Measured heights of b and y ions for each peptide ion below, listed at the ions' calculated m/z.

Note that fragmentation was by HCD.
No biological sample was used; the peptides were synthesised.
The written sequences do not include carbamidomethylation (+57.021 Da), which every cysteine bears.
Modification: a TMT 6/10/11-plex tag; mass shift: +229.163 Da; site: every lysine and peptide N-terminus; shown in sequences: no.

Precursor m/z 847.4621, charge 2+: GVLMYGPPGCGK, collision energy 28
  287.192; 8 = b1
  376.276; 7 = y1
  386.260; 41 = b2
  422.731; 12 = y6^2
  433.297; 12 = y2
  499.344; 58 = b3
  532.773; 5 = y8^2
  593.328; 4 = y3
  630.385; 75 = b4
  747.402; 21 = y5
  793.448; 71 = b5
  844.455; 90 = y6
  850.469; 80 = b6
  901.476; 100 = y7
  1064.540; 51 = y8
  1195.580; 30 = y9
  1308.664; 23 = y10

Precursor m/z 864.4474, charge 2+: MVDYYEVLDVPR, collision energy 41
  175.119; 42 = y1
  272.172; 41 = y2
  361.211; 44 = b1
  371.240; 100 = y3
  460.279; 17 = b2
  486.267; 7 = y4
  575.306; 87 = b3
  599.351; 6 = y5
  698.420; 14 = y6
  738.369; 52 = b4
  827.462; 6 = y7
  901.433; 39 = b5
  990.525; 8 = y8
  1030.475; 71 = b6
  1129.544; 22 = b7
  1153.589; 46 = y9
  1242.628; 4 = b8
  1268.616; 13 = y10
  1357.655; 21 = b9
  1367.684; 12 = y11

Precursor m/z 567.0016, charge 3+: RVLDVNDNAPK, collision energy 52
  193.639; 30 = b1^2
  237.168; 13 = y2^2
  243.174; 9 = b2^2
  299.716; 9 = b3^2
  357.229; 100 = b4^2
  376.276; 76 = y1
  386.271; 20 = b1
  406.763; 4 = b5^2
  463.785; 8 = b6^2
  473.328; 57 = y2
  485.340; 4 = b2
  521.298; 10 = b7^2
  544.366; 3 = y3
  598.424; 6 = b3
  658.409; 1 = y4
  713.451; 17 = b4
  812.519; 2 = b5
  926.562; 2 = b6
  1041.589; 3 = b7